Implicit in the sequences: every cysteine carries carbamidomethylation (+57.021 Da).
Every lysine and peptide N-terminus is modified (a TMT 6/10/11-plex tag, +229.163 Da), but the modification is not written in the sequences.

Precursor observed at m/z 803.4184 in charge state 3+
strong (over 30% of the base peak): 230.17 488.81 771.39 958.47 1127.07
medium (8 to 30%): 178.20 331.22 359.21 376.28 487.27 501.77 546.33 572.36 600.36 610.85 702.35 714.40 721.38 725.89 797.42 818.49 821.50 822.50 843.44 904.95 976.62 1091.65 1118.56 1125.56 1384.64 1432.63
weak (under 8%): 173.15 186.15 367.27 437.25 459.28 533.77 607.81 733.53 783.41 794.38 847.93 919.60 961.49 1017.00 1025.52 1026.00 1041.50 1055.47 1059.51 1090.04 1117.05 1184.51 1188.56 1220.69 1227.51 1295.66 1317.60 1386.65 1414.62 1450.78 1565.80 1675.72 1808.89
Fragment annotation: 376.28 -> y_1, 733.53 -> y_2, 367.27 -> y_2++, 919.60 -> y_4, 976.62 -> y_5, 488.81 -> y_5++, 1091.65 -> y_6, 546.33 -> y_6++, 1220.69 -> y_7, 610.85 -> y_7++, 1450.78 -> y_9, 725.89 -> y_9++, 1565.80 -> y_10, 783.41 -> y_10++, 847.93 -> y_11++, 1808.89 -> y_12, 904.95 -> y_12++, 961.49 -> y_13++, 1025.52 -> y_14++, 359.21 -> b_1, 487.27 -> b_2, 600.36 -> b_3, 714.40 -> b_4, 843.44 -> b_5, 958.47 -> b_6, 1059.51 -> b_7, 1188.56 -> b_8, 1317.60 -> b_9, 1432.63 -> b_10, 1675.72 -> b_13, 1017.00 -> b_14++, 1041.50 -> b_7-H2O, 1414.62 -> b_10-H2O, 331.22 -> a_1, 459.28 -> a_2, 572.36 -> a_3, 797.42 -> precursor-H2O+++, 230.17 -> cleaved tag
Peptide: EQINEDTEEDGGEKK [high, 99%]
Modified residues: only the fixed ones
Molecular formula: C92[13C]12H169N22[15N]3O39
Theoretical neutral mass: 2407.2323 Da
Bond coverage: 13 of 14
Source protein: High mobility group nucleosome-binding domain-containing protein 5 (Hmgn5, Q9JL35)
Taxon: Mus musculus

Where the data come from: Organism: Mus musculus. The sample: run type: fraction series; material: liver; genotype: Hlcs floxed; time: 24 h fasted; tmt mix: eGFP-injected control and iCre-injected Hlcs liver knockout; fraction: 10. Digest: trypsin. The peptide ions were fragmented by HCD; the mass spectrometer was Orbitrap Fusion Lumos.